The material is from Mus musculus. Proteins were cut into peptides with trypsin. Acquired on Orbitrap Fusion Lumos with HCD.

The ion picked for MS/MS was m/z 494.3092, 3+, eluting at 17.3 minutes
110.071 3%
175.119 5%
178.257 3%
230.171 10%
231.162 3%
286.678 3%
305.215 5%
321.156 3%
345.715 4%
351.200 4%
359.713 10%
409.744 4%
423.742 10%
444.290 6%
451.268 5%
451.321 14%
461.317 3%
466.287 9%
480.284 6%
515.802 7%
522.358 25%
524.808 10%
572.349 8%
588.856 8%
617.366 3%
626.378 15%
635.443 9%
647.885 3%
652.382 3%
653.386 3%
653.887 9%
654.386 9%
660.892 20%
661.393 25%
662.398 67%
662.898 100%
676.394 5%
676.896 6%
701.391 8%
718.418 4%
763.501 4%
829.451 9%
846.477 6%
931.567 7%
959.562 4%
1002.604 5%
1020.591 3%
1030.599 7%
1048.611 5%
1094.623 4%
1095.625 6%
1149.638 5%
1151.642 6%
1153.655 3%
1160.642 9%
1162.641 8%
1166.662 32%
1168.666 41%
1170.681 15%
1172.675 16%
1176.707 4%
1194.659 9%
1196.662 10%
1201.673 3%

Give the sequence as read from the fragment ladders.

The neutral mass is 1479.906 Da for the 3+ precursor at m/z 494.3092.

Reading the y ions from the C-terminus, with water plus a proton (19.018) as the start:
y1 451.321: +432.303 = K(+304.21)
y2 522.358: +71.037 = A
y3 635.443: +113.085 = L/I
y4 763.501: +128.058 = Q
What remains between the final y ion and the whole peptide (MH+)? 717.41 = a gap of unknown composition

b fragments, read from the N-terminus, starting with one proton (1.007):
b1 461.317: +460.310 = R with the terminal +304.21
b3 718.418: +257.101 = possibly A + W, or C(+57.02) + P, or E + Q
b4 846.477: +128.059 = Q
b5 959.562: +113.085 = L/I
b6 1030.599: +71.037 = A
How far from the last b ion to MH+ minus water? 432.30 = K(+304.21)

From these steps alone: [TMTpro]-R[257.101 Da]QLAK[TMTpro]. I and L are not distinguished.

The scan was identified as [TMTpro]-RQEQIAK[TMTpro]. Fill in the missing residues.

257.101: QE, 257.101 by calculation
Its calculated mass is 1479.902 Da, and the precursor gives 1479.906.

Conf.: very high, 99%
Fragment annotation: 522.358 = y2, 451.321 = y1, 423.742 = b4²⁺, 359.713 = b3²⁺, 829.451 = b4-NH3, 635.443 = y3, 572.349 = b2-NH3, 701.391 = b3-NH3, 1030.599 = b6, 931.567 = a5, 515.802 = b6²⁺, 480.284 = b5²⁺, 846.477 = b4, 305.215 = tag ion, 1002.604 = a6, 718.418 = b3, 959.562 = b5, 351.200 = b3-NH3²⁺, 763.501 = y4, 461.317 = b1, 286.678 = b2-NH3²⁺, 231.162 = b1²⁺